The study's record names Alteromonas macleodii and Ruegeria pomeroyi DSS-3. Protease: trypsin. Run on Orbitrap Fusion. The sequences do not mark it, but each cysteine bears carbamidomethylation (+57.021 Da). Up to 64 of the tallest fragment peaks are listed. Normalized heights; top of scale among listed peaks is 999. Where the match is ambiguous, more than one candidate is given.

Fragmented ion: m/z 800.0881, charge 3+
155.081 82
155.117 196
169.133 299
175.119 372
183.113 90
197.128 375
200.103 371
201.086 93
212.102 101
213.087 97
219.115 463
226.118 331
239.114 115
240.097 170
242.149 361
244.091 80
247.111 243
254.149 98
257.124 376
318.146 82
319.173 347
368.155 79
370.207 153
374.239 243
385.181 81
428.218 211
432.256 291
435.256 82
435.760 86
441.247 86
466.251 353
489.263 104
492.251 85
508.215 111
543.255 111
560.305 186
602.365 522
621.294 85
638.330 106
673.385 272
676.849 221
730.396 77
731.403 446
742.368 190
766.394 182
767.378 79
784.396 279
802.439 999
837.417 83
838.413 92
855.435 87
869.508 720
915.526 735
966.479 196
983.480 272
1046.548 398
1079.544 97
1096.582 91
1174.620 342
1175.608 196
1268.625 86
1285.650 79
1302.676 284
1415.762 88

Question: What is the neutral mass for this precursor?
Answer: Neutral mass: 2397.242 Da; formula: (m/z − 1.00728) × 3.

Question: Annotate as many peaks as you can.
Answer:
y1 175.119
y3 319.173
y4 432.256
y6 602.365
y7 731.403
y8 802.439
y9 915.526
y10 1046.548
y11 1174.620
y12 1302.676
y13 1415.762
b3 257.124
b4 385.181
b6 543.255
b8 784.396
b9 855.435
b10 983.480
b11 1096.582
y12-NH3 1285.650
b3-H2O 239.114
b3-NH3 240.097
b4-NH3 368.155
b7-H2O 638.330
b8-H2O 766.394
b8-NH3 767.378
b9-H2O 837.417
b9-NH3 838.413
b10-NH3 966.479
b11-NH3 1079.544
int AQ 200.103
int AE 201.086
int LQ 242.149
int QIQ 370.207
int LQAQ 441.247

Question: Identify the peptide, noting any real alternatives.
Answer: QGAQGTLQAQIQQMIAEGILSGR
Match confidence: confident, 99%

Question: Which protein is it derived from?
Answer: Taurine transcriptional regulator (tauR, Q5LMK1, Ruegeria pomeroyi), residues 12 to 34.

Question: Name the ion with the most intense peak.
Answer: The peak at m/z 802.439 belongs to y8, i.e. the last 8 residues (AEGILSGR), charge 1+.